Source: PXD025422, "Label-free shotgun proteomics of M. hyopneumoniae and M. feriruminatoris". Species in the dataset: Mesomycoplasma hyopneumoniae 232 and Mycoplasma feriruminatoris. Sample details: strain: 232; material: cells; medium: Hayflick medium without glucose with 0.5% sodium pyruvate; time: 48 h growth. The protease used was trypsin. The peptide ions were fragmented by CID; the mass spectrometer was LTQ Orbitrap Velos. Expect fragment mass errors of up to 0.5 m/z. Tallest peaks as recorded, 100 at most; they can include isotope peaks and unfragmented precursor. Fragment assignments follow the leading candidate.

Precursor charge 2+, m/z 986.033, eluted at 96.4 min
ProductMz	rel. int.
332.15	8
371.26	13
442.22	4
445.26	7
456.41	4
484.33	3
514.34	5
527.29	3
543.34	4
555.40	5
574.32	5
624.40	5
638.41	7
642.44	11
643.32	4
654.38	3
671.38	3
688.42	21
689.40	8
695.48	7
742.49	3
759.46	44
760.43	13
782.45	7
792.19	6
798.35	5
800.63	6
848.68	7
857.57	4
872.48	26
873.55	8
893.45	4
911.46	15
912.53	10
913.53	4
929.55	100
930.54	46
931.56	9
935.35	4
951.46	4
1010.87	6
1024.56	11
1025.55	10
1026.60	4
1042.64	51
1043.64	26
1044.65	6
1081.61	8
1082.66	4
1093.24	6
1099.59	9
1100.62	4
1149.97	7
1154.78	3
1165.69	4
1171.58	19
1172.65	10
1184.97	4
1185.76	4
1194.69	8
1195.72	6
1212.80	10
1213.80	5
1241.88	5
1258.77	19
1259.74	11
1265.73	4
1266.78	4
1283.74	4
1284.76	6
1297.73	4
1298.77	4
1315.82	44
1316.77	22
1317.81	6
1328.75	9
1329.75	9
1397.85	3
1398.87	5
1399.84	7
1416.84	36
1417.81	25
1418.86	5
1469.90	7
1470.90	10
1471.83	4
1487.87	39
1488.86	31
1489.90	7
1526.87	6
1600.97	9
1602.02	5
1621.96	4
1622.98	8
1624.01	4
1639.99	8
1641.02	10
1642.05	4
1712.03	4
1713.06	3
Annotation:
ion	m/z
y3 +ANK	332.15
y4 +I	445.26
y5 +E	574.32
y6 +N	688.42
y7 +A	759.46
y8 +L	872.48
y9 +G	929.55
y10 +L	1042.64
y11 +E	1171.58
y12 +S	1258.77
y13 +G	1315.82
y14 +T	1416.84
y15 +A	1487.87
y16 +I	1600.97
y17 2+ +L	857.57
b3 +WAL	371.26
b4 +I	484.33
b5 +A	555.40
b8 +TGS	800.63
b11 +ELG	1099.59
b12 +L	1212.80
b13 +A	1283.74
b14 +N	1397.85
b15 +E	1526.87
b16 +I	1639.99
y6-NH3	671.38
y7-NH3	742.49
y13-H2O	1297.73
y13-NH3	1298.77
y14-H2O	1398.87
y14-NH3	1399.84
y15-H2O	1469.90
y15-NH3	1470.90
b6-H2O	638.41
b7-H2O	695.48
b8-H2O	782.45
b11-H2O	1081.61
b12-H2O	1194.69
b13-H2O	1265.73
b16-H2O	1621.96
b16-NH3	1622.98
b9-H2O or y9-H2O	911.46
b10-H2O or y10-H2O	1024.56
y6 isotope	689.40
y7 isotope	760.43
y8 isotope	873.55
y9 isotope	930.54
y10 isotope	1043.64
b11-H2O isotope	1082.66
b11 isotope	1100.62
y11 isotope	1172.65
b12-H2O isotope	1195.72
b12 isotope	1213.80
y12 isotope	1259.74
b13-H2O isotope	1266.78
y13 isotope	1316.77
y14 isotope	1417.81
y15-NH3 isotope	1471.83
y15 isotope	1488.86
y16 isotope	1602.02
b16-NH3 isotope	1624.01
b16 isotope	1641.02
Matches:
1. WALIATGSELGLANEIANK (confidence 99%)
PTMs: none
Chemical formula: C88H143N23O28
Calculated mass: 1970.0473 Da
Share of listed intensity explained: 81%
Source protein: transketolase (tktA, Q600M4)
Position in protein: 522-540
Taxon: Mesomycoplasma hyopneumoniae
Order not fixed by the main ion series: W1-A2, A17-K19